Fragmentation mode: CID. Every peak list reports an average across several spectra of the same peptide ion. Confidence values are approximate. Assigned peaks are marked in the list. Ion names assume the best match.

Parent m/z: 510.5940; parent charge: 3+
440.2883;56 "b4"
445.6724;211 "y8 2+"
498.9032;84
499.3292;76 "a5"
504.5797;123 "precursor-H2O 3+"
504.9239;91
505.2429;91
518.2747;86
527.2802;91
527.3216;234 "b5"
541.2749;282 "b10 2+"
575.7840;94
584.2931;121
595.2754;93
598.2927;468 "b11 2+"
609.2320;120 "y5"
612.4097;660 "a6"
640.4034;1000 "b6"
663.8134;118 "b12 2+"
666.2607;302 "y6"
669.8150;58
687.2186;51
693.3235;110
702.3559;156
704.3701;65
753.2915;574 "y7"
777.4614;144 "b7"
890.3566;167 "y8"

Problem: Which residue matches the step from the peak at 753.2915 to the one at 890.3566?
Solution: A gap of 137.0651 fits histidine (H), residue mass 137.0589.

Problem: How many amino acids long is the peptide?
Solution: The peptide is 14 residues long.

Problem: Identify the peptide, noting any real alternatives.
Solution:
1. RGILSLHSGC[Carbamidomethyl]NMGK (prob. 99%)

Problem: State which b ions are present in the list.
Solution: b4, b5, b6, b7, b10, b11 and b12.